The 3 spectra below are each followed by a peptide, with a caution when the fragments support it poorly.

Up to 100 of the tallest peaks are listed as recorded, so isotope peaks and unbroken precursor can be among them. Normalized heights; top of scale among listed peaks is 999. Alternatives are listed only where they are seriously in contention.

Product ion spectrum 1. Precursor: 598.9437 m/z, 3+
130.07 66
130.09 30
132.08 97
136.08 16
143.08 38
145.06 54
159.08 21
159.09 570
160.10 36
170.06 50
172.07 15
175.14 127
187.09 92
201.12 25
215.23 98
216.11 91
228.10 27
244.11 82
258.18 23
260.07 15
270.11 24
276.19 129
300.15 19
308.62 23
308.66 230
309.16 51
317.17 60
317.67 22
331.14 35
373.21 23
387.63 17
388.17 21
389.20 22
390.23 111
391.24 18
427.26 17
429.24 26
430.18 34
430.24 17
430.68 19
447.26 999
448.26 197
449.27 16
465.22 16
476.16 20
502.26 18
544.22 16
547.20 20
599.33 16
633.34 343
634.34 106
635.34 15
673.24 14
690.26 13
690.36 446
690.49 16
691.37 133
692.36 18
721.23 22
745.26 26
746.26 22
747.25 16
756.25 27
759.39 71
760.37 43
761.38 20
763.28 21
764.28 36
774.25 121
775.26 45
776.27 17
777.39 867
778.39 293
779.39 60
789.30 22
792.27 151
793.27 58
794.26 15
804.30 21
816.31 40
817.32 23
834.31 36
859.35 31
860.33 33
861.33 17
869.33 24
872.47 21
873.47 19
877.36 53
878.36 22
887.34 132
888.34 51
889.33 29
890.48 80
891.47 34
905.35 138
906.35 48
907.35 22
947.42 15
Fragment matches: 175.14 -> y1 | 258.18 -> a2 | 373.21 -> a3 | 759.39 -> b7-H2O | 777.39 -> b7 | 778.39 -> b7 iso1 | 834.31 -> b8
Peptide: ERDAYAAGPSDREAER via the M+2 peak
Match probability: 65%

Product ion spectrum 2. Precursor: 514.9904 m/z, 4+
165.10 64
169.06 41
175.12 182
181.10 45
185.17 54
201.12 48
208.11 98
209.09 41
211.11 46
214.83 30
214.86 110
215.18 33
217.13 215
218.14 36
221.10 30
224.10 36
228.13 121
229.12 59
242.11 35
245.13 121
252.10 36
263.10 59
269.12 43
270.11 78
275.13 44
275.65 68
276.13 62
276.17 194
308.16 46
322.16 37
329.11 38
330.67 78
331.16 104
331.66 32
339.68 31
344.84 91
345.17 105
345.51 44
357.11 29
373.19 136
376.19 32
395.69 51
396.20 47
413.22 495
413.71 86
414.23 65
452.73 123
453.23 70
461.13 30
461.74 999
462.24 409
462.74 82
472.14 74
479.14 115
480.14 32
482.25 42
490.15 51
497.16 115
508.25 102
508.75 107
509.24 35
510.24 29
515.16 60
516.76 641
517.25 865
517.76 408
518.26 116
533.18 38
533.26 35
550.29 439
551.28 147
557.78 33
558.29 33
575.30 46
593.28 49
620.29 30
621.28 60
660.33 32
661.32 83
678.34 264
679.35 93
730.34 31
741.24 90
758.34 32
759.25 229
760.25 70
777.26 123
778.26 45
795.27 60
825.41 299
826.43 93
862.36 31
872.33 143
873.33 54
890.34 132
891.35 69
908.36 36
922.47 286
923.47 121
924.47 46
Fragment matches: 175.12 -> y1 | 242.11 -> b3 | 322.16 -> y2 | 758.34 -> b9
Peptide: AGLGSADGELAASEDYRAM(ox)R via the M+1 peak
Match probability: 45%

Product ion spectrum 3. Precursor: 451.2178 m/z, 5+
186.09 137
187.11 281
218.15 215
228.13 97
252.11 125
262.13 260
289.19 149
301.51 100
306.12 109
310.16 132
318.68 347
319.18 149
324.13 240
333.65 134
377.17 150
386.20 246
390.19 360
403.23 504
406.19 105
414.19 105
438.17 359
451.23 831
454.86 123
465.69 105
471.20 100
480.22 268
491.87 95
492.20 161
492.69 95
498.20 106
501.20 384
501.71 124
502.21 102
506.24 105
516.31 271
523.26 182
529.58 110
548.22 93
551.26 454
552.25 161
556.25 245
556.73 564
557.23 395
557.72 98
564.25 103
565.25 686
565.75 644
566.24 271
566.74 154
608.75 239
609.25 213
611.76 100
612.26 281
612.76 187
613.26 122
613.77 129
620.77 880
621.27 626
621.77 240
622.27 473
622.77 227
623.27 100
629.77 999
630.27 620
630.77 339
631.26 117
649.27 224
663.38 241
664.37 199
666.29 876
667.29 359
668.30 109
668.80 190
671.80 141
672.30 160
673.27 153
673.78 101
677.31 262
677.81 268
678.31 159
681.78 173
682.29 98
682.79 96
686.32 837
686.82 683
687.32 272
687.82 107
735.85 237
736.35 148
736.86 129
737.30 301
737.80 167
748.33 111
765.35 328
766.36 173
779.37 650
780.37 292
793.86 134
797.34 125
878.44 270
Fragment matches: 480.22 -> y4 | 565.25 -> b6 | 609.25 -> y5 | 630.27 -> b13(2+) | 666.29 -> y6 or b7 | 737.30 -> b16(2+) | 765.35 -> y15(2+) | 779.37 -> y7 | 780.37 -> y7 iso1
Peptide: YSAADGTGHWAAAVGGIGEEGFK via the M+1 peak
Match probability: 90%
Modifications: none

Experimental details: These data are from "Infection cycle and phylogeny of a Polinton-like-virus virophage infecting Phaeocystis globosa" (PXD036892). Conditions of this sample: method: Q Exactive HF. Digestion was done with trypsin. The method of fragmentation was HCD. Fragment tolerance: 0.5 m/z.